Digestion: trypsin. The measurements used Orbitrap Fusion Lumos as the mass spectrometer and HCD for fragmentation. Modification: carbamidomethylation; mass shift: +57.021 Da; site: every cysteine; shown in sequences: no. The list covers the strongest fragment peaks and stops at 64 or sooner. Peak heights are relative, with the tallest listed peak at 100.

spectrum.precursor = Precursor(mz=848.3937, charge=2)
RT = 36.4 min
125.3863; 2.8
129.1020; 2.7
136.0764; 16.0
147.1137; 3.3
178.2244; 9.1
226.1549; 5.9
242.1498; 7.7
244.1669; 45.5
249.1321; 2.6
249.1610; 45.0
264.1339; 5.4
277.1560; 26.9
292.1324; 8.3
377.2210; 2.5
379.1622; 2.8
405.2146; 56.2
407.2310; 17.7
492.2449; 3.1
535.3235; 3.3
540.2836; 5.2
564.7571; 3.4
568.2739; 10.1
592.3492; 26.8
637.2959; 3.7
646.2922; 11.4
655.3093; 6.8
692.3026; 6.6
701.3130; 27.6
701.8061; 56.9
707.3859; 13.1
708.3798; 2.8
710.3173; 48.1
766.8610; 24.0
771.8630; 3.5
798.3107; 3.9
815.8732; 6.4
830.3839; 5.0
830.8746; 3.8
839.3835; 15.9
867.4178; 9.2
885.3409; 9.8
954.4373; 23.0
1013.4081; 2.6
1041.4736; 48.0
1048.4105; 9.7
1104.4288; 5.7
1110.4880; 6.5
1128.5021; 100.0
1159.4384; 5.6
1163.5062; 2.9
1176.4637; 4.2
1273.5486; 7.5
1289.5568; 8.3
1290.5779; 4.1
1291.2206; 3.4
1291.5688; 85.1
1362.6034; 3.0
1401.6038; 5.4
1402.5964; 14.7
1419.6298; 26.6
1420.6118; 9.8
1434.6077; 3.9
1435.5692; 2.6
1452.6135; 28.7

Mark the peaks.
y1 +K (147.1137), y2 +P (244.1669), y3 +Y (407.2310), y4 +K (535.3235), y5 +G (592.3492), y7 +CN[Deamidated] (867.4178), y8 +S (954.4373), y9 +S (1041.4736), y10 +S (1128.5021), y10(2+) (564.7571), y11 +Y (1291.5688), y11(2+) (646.2922), y12 +Q (1419.6298), y12(2+) (710.3173), y13(2+) +L (766.8610), b2 +YL (277.1560), b3 +Q (405.2146), b4 +Y (568.2739), b5 +S (655.3093), b9 (1104.4288), b11 +GK (1289.5568), b12 +Y (1452.6135), y1-18 (129.1020), y2-18 (226.1549), y10-18 (1110.4880), y11-18 (1273.5486), y12-18 (1401.6038), y12-17 (1402.5964), y12-18(2+) (701.3130), y12-17(2+) (701.8061), b5-18 (637.2959), b12-18 (1434.6077), a2 (249.1610), a3 (377.2210), a4 (540.2836), precursor-18(2+) (839.3835), int. LQ (242.1498), int. QY-28 (264.1339), int. QY (292.1324), int. QYS (379.1622), int. LQYS (492.2449), Imm-Y (136.0764)

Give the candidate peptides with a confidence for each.
- YLQYSSSCN[Deamidated]GKYPK (prob. 0.99)

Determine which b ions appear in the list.
b2, b3, b4, b5, b9, b11 and b12.